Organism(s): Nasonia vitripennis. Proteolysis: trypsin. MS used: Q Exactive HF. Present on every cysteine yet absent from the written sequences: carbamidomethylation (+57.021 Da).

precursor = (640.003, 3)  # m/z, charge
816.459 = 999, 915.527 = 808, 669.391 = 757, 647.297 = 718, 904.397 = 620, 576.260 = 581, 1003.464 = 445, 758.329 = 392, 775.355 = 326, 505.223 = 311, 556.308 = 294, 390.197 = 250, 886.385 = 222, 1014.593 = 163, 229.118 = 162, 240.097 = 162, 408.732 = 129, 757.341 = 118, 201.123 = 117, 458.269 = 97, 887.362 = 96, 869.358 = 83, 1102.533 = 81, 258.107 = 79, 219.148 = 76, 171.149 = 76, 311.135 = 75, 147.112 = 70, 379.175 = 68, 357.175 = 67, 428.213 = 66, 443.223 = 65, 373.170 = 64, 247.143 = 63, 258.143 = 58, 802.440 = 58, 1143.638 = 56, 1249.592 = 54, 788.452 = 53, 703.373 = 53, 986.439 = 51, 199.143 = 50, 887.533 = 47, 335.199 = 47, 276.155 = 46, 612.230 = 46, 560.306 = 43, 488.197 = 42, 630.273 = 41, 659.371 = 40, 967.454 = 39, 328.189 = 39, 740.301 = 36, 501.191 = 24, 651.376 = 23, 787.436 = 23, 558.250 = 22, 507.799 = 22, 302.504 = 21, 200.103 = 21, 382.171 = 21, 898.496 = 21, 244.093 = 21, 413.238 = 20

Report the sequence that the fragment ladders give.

Precursor m/z = 640.003, charge = 3+, neutral mass = 1916.987 Da.

y series read C-terminus first; origin at water plus a proton (19.018):
y1 147.112: +128.094 = K
y2 276.155: +129.043 = E
y3 390.197: +114.042 = N
y4 505.223: +115.026 = D
y5 576.260: +71.037 = A
y6 647.297: +71.037 = A
y7 775.355: +128.058 = Q
y8 904.397: +129.042 = E
y9 1003.464: +99.067 = V
y10 1102.533: +99.069 = V
y11 1249.592: +147.059 = F
Gap from the last y ion to MH+: 668.40 = residues left unassigned

Here is the b series, read from the N-terminus and starting from a proton (1.007):
b 443.223: +442.216 = residues left unassigned
b 556.308: +113.085 = L/I
b 669.391: +113.083 = L/I
b 816.459: +147.068 = F
b 915.527: +99.068 = V
b 1014.593: +99.066 = V
b 1143.638: +129.045 = E

So far the sequence reads {442.216}LLFVVEQAADNEK, with masses in place of the unread parts. Any L could be I.

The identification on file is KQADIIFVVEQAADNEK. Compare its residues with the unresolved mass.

KQAD accounts for the 442.216 gap (calc. 442.218).
The whole peptide comes to 1916.984 Da, against 1916.987 measured.

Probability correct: 0.99
Identified fragments: 147.112 (y1); 276.155 (y2); 390.197 (y3); 505.223 (y4); 576.260 (y5); 647.297 (y6); 775.355 (y7); 904.397 (y8); 1003.464 (y9); 1102.533 (y10); 1249.592 (y11); 443.223 (b4); 556.308 (b5); 669.391 (b6); 335.199 (b6^2+); 816.459 (b7); 408.732 (b7^2+); 915.527 (b8); 458.269 (b8^2+); 1014.593 (b9); 507.799 (b9^2+); 1143.638 (b10); 258.143 (y2-H2O); 373.170 (y3-NH3); 488.197 (y4-NH3); 558.250 (y5-H2O); 630.273 (y6-NH3); 757.341 (y7-H2O); 758.329 (y7-NH3); 379.175 (y7-H2O^2+); 886.385 (y8-H2O); 986.439 (y9-NH3); 651.376 (b6-H2O); 898.496 (b8-NH3); 887.533 (a8); 171.149 (internal VV-CO); 199.143 (internal VV); 200.103 (internal QA); 201.123 (internal DI-CO); 219.148 (internal FV-CO); 229.118 (internal DI); 240.097 (internal EQ-H2O); 244.093 (internal NE); 247.143 (internal FV); 258.107 (internal EQ); 357.175 (internal VEQ); 413.238 (internal ADII); 428.213 (internal QADI)